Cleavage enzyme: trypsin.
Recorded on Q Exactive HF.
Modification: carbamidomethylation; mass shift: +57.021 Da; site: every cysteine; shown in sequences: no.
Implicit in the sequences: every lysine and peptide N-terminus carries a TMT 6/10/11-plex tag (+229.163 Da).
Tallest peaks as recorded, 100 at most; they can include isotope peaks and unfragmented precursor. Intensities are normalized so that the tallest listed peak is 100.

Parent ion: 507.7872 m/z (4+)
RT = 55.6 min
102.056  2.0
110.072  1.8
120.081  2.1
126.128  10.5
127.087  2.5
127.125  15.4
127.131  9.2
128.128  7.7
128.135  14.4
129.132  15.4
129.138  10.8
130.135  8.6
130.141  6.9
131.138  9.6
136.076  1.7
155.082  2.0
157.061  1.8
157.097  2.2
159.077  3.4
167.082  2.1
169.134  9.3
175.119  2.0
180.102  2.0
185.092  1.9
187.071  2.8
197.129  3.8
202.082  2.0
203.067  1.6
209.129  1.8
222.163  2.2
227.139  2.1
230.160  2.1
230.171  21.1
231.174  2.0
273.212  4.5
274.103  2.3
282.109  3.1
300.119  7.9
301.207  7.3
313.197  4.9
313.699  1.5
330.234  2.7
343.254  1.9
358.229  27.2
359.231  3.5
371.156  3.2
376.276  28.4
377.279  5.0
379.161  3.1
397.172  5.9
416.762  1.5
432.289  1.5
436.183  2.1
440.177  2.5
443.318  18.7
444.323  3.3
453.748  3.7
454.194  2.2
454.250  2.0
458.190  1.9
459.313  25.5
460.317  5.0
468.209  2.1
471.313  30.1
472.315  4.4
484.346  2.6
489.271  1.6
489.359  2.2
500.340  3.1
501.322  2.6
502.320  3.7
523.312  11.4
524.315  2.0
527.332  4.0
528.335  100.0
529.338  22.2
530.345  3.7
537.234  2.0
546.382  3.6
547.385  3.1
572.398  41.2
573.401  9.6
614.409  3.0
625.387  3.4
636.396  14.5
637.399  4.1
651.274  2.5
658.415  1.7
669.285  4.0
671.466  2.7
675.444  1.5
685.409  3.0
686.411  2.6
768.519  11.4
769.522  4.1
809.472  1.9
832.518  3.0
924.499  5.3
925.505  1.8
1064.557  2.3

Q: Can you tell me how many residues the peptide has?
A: Number of residues: 16.

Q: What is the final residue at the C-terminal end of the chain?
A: Lysine (K)

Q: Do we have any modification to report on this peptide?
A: Yes, it is modified: oxidation on M15.

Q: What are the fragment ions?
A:
ion	m/z
y1	376.276
y2	523.312
y3	636.396
y5	832.518
y5++	416.762
b1	301.207
b2	358.229
b3	471.313
b4	528.335
b5	625.387
b7	809.472
b8	924.499
y2-CH4SO	459.313
y3-CH4SO	572.398
y4-CH4SO	671.466
y5-CH4SO	768.519
b10-H2O	1064.557
a1	273.212
a2	330.234
a3	443.318
a4	500.340
internal-GP-CO	127.087
internal-GP	155.082
internal-PS-CO	157.097
internal-AS	159.077
internal-PS-H2O	167.082
internal-PV-CO	169.134
internal-PS	185.092
internal-DA	187.071
internal-PV	197.129
internal-SN	202.082
internal-SD	203.067
internal-SDA	274.103
internal-PSD-H2O	282.109
internal-PSD	300.119
internal-PSDA	371.156
internal-PPSD	397.172
internal-PSDAS	458.190
internal-PPSDA	468.209
cleaved tag	230.171
reporter ion	126.128
reporter ion	127.125
reporter ion	127.131
reporter ion	128.128
reporter ion	128.135
reporter ion	129.132
reporter ion	129.138
reporter ion	130.135
reporter ion	130.141
reporter ion	131.138
cleaved tag isotope	231.174
b2 isotope	359.231
y1 isotope	377.279
a3 isotope	444.323
y2-CH4SO isotope	460.317
b3 isotope	472.315
y2 isotope	524.315
b4 isotope	529.338
b4 2nd isotope	530.345
y3-CH4SO isotope	573.401
y3 isotope	637.399
y5-CH4SO isotope	769.522
b8 isotope	925.505

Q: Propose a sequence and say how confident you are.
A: AGIGPPSDASNPVLM(ox)K (confident, 99%)

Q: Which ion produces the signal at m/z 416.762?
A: Identity of m/z 416.762: y5++ - the last 5 residues (PVLMK), charge 2+.

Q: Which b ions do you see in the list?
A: b1, b2, b3, b4, b5, b7 and b8.

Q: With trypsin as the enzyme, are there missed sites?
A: No.